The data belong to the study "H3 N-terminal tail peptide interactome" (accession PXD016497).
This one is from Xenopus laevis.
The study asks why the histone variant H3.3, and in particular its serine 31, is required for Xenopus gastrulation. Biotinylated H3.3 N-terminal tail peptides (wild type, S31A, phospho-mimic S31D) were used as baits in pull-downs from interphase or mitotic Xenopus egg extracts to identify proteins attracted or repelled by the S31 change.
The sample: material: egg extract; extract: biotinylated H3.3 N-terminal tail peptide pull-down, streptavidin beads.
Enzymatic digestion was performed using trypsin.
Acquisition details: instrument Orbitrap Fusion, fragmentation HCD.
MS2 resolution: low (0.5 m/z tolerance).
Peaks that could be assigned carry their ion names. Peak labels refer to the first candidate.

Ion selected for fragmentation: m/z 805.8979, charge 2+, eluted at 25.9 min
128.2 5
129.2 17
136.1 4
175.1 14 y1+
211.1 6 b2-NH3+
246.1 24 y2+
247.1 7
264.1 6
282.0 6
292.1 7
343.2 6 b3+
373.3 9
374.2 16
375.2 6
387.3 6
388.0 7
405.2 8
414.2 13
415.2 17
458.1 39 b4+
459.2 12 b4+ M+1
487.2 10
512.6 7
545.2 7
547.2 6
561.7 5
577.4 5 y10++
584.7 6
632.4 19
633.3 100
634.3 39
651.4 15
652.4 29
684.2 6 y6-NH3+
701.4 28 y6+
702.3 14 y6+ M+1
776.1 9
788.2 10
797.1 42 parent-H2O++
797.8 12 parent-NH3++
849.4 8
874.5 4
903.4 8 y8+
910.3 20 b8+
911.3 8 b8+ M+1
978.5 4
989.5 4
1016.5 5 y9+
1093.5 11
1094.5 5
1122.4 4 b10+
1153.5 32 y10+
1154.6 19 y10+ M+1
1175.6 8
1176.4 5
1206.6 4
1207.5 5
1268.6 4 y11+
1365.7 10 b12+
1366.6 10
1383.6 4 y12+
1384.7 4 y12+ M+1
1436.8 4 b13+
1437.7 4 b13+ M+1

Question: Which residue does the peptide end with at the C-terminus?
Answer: Residue: arginine (R).

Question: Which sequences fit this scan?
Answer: ARDDHISDLVNEAR - high, 99%

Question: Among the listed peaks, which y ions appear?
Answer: y1, y2, y6, y8, y9, y10, y11 and y12.